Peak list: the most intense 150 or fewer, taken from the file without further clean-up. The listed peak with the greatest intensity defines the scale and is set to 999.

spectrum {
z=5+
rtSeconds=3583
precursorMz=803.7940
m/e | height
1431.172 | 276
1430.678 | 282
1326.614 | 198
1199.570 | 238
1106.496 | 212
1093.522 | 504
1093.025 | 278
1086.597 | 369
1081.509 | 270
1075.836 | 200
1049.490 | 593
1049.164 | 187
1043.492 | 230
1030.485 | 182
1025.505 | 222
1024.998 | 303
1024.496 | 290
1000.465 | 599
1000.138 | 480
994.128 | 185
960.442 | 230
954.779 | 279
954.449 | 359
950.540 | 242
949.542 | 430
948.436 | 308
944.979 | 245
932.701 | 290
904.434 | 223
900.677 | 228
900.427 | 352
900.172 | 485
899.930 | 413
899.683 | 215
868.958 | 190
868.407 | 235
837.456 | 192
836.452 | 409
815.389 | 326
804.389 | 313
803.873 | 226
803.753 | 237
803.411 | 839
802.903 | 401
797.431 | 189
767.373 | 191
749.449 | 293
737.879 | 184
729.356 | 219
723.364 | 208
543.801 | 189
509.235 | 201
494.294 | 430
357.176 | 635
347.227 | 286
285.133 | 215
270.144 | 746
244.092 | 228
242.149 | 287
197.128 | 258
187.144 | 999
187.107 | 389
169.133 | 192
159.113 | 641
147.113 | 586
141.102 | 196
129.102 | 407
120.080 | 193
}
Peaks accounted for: 147.113 [y1 +K], 347.227 [y3 +TV], 494.294 [y4 +F], 723.364 [y6 +ND], 836.452 [y7 +I], 949.542 [y8 +L], 1086.597 [y9 +H], 543.801 [y9^2], 737.879 [y12^2 +HNH], 1024.496 [y17^2], 1093.025 [y18^2 +H], 1430.678 [y24^2], 187.107 [b2 +VS], 129.102 [y1-18], 729.356 [y12-17^2], 270.144 [b3-18], 159.113 [a2], 357.176 [internal LQD], 120.080 [Imm-F], 837.456 [y7 M+1], 950.540 [y8 M+1], 1024.998 [y17^2 M+1], 1025.505 [y17^2 M+2], 1093.522 [y18^2 M+1], 1431.172 [y24^2 M+1]
Rank 1: VSTLQDLLFHSDC(cam)VTLHC(cam)GLNEHNHHLINDFTVK picked at isotope +1
Posterior probability: 0.90
Mods: carbamidomethylation on C13 and carbamidomethylation on C18
Monoisotopic mass: 4012.9312 Da
Bonds covered: 12 of 33
Protein match: C-terminal-binding protein 1 (CTBP1, Q13363)
Species: Homo sapiens
Observed mass: 4013.934 Da (M+1 peak)
Order not fixed by the main ion series: V1-S2, T3-H10, S11-L16, C18-E22, H23-H25, N29-D30, T32-V33

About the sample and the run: The analysed material came from Homo sapiens. Experimental condition: clinical group: histologically normal; time: fetal; material: ovary; extract: basic reversed-phase peptide fractionation; method: basic reversed-phase fractionation, LTQ Orbitrap Elite; fraction: 02. Protease: trypsin. Fragmentation: HCD.